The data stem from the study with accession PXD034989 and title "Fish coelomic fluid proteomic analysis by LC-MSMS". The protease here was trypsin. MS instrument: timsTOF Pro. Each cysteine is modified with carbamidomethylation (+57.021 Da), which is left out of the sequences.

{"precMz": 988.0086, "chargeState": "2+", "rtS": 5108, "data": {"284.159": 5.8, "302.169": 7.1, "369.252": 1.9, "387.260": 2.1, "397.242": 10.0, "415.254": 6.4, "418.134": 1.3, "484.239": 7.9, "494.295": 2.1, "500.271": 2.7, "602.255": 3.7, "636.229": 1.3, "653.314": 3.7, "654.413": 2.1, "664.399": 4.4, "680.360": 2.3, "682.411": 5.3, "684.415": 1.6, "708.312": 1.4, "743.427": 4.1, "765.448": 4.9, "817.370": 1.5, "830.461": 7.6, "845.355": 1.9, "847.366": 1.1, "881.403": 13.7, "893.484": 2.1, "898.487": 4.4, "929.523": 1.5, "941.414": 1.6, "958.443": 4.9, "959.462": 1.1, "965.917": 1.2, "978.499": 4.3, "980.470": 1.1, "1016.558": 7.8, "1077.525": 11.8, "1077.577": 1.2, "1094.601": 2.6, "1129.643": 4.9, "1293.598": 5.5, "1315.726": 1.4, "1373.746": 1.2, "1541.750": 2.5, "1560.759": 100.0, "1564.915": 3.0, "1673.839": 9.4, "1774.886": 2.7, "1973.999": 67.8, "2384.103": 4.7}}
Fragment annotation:
1560.759,y14
881.403,y7
1077.525,y9
397.242,b4-H2O
1673.839,y15
484.239,int(PGLTD)
302.169,b3
415.254,b4
284.159,b3-H2O
1293.598,y11
682.411,b7
765.448,b8-H2O
898.487,b9
664.399,b7-H2O
653.314,y5
1774.886,y16
1094.601,b11
494.295,b5-H2O
654.413,a7
387.260,a4
636.229,int(PMYED)
980.470,y8
Possible peptides: {"SLTLPGLTDPVPMYEDVK": 0.90}
PTMs: none
Explained intensity: 60%
Cleavages seen: 8 of 17
Looks chimeric with: MGNDLAGWLSVSPETGVIK [z=2] - b6 602.255, y7 743.427, y8 830.461, b8 845.355, y9 929.523, b9 958.443, y10 1016.558, y11 1129.643, y12 1315.726